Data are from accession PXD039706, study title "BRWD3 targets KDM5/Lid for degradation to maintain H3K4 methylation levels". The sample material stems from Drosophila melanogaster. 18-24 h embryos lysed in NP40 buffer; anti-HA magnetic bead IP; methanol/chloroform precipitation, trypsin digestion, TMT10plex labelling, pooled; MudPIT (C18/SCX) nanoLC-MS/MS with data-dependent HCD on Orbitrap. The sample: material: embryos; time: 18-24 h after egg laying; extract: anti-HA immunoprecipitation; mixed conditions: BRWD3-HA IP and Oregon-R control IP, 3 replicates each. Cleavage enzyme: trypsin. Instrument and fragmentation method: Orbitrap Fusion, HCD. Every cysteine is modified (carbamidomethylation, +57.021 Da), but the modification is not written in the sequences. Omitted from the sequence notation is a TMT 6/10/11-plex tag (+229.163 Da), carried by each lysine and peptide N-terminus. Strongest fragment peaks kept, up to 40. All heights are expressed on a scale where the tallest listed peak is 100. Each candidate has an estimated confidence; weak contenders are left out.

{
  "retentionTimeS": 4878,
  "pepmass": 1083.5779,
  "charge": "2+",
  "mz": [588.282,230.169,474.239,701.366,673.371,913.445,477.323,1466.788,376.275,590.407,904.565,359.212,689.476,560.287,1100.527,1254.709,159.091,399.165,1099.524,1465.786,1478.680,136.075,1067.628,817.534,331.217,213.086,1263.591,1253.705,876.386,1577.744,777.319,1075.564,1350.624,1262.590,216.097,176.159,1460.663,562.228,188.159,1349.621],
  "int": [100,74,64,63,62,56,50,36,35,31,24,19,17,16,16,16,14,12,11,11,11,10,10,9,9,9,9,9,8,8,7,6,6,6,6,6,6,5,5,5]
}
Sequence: EDNLPDWYSQVITK 99%
Mods: only the fixed ones | Precursor error: +0.1 ppm | Bonds covered: 12 of 13 | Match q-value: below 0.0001 | Measured neutral mass: 2165.141 Da | Order taken from the database: P5-D6
Explained peaks:
- 376.275: y1
- 477.323: y2
- 590.407: y3
- 689.476: y4
- 817.534: y5
- 904.565: y6
- 1067.628: y7
- 1253.705: y8
- 1465.786: y10
- 359.212: b1
- 474.239: b2
- 588.282: b3
- 701.366: b4
- 913.445: b6
- 1099.524: b7
- 1262.590: b8
- 1349.621: b9
- 1460.663: b10-NH3
- 331.217: a1
- 560.287: a3
- 673.371: a4
- 213.086: PD internal
- 216.097: SQ internal
- 399.165: PDW internal
- 562.228: PDWY internal
- 777.319: PDWYSQ internal
- 136.075: Imm-Y
- 159.091: Imm-W
- 230.169: intact tag
- 1350.624: b9 M+1